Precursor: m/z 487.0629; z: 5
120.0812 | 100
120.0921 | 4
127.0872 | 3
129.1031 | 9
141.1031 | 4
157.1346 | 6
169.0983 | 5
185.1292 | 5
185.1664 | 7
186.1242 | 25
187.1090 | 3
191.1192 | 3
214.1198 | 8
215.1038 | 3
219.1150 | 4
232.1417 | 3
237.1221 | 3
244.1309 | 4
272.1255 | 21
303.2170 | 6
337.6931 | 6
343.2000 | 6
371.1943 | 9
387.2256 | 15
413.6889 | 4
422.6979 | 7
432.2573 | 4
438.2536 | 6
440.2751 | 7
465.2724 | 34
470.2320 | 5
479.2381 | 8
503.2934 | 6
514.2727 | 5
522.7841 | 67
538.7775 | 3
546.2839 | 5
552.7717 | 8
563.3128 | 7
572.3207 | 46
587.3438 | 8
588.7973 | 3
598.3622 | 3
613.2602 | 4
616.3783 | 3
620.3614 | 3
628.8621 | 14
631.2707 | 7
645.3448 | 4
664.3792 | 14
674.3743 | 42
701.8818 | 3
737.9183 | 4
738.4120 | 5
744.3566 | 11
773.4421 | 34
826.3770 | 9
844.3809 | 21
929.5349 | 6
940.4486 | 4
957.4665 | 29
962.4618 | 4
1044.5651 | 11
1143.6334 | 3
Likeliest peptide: NVGKGGDDTLFALVDGVVSFHRK, near certain, 99%
PTMs: none; Calculated monoisotopic mass: 2430.2656 Da; Share of listed intensity explained: 87%; Cleavages seen: 13 of 22; Residues the ladder does not order: N1-V2, G3-T9, G16-V17, R22-K23
Assignments: Imm-F (120.0812), y1-H2O (129.1031), int AL-CO (157.1346), int VS-H2O (169.0983), int AL (185.1292), a2 (186.1242), int VS (187.1090), b4-H2O++ (191.1192), b2 (214.1198), int VD (215.1038), int FA (219.1150), int VDG (272.1255), y2 (303.2170), y5++ (337.6931), int GVVS (343.2000), int VDGV (371.1943), y6++ (387.2256), b9-H2O++ (413.6889), b9++ (422.6979), b5-H2O (438.2536), y3 (440.2751), y8++ (465.2724), b10-H2O++ (470.2320), b10++ (479.2381), y9-NH3++ (514.2727), y9++ (522.7841), b11++ (552.7717), y10-H2O++ (563.3128), y10++ (572.3207), y4 (587.3438), y11++ (628.8621), y12++ (664.3792), y5 (674.3743), y13++ (737.9183), y6 (773.4421), b9-H2O (826.3770), b9 (844.3809), y8 (929.5349), b10-NH3 (940.4486), b10 (957.4665), y9 (1044.5651), y10 (1143.6334)

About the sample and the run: Sample from Desulfofundulus sp. TPOSR. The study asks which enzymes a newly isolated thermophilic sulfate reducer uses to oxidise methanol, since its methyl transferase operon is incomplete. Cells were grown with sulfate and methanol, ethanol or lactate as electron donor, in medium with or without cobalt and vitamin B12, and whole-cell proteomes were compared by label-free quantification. The sample: strain: TPOSR (DSM 110707); genome: GCF_011393055.1; material: cells; treatment: lactate (20 mM) as electron donor; time: mid-exponential phase. Proteins were digested with trypsin. Run on Orbitrap Exploris 480, fragmented with HCD.